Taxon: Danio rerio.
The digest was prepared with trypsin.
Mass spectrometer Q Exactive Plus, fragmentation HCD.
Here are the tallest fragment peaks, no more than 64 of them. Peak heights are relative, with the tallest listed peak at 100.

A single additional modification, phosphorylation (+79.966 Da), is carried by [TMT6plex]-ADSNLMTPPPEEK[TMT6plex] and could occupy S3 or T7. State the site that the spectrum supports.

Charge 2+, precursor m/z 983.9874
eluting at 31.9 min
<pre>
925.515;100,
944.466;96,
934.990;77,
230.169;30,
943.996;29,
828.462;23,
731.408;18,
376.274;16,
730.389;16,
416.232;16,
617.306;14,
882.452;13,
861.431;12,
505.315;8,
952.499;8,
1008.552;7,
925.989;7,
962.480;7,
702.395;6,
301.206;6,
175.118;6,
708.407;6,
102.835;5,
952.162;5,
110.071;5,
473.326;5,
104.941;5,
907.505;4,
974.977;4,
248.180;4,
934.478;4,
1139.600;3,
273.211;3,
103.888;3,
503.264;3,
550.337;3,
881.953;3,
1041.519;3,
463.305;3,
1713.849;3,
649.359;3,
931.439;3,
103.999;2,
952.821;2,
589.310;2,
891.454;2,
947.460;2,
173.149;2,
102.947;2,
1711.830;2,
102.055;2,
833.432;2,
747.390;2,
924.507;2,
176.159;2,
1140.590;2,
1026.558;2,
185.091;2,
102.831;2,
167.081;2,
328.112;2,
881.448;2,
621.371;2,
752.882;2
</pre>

The modification must be on T7, not on S3, to fit b4 at 617.306, b5 at 730.389 and b6 at 861.431. T7 is the modified position, so the peptide reads [TMT6plex]-ADSNLMT[Phospho]PPPEEK[TMT6plex].

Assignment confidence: very high, 99%
Peak annotations:
102.055 → immonium E
230.169 → whole tag
273.211 → a1
301.206 → b1
376.274 → y1
416.232 → b2
503.264 → b3
505.315 → y2
589.310 → a4
617.306 → b4
702.395 → a5
730.389 → b5
731.408 → y4
828.462 → y5
833.432 → a6
861.431 → b6
907.505 → y6-H2O
925.515 → y6
934.990 → parent-H3PO4 2+
944.466 → b7-H3PO4
974.977 → parent-H2O 2+
1008.552 → y7-H3PO4
1041.519 → b8-H3PO4
1139.600 → y8-H3PO4